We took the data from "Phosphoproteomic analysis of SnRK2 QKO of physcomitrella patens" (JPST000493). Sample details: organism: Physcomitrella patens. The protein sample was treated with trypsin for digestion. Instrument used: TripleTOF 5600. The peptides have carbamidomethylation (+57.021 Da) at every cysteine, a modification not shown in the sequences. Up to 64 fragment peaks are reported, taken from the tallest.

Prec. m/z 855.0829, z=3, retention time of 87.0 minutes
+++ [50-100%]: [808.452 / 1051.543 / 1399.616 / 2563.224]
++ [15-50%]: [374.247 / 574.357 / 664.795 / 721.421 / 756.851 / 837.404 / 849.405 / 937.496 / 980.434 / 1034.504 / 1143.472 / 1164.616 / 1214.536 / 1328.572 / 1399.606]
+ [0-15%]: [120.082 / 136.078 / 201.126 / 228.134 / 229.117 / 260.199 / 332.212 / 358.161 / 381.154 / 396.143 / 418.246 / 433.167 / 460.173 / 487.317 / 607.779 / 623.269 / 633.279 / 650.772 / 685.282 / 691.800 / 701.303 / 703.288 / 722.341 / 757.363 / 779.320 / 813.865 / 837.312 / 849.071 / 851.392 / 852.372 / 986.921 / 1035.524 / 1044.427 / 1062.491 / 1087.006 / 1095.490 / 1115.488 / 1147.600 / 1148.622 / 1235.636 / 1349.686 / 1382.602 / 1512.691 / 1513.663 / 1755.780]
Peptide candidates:
1) VEEINHEEYANALNESFSINLK (very strong)
PTMs: none | Chemical formula: C112H171N29O40 | Monoisotopic mass: 2562.2238 Da | Bonds covered: 16 of 21 | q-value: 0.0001 | Observed mass: 2562.227 Da
Peak labels: immonium F = 120.082, immonium Y = 136.078, a2 = 201.126, IN internal = 228.134, b2 = 229.117, y2 = 260.199, b3 = 358.161, y3 = 374.247, NHE internal = 381.154, y4 = 487.317, y5 = 574.357, b10^2 = 607.779, b11^2 = 664.795, b12-NH3^2 = 691.800, y6 = 721.421, b6 = 722.341, b13^2 = 756.851, y7 = 808.452, b14^2 = 813.865, p-H2O^3 = 849.071, p-NH3^3 = 849.405, b7 = 851.392, y8 = 937.496, b8 = 980.434, b17-NH3^2 = 986.921, y9-NH3 = 1034.504, y9 = 1051.543, b19-NH3^2 = 1087.006, b19^2 = 1095.490, y10-NH3 = 1147.600, y10 = 1164.616, b10 = 1214.536, b11 = 1328.572, y12 = 1349.686, b12-NH3 = 1382.602, b12 = 1399.616, b13 = 1512.691, b15 = 1755.780, p = 2563.224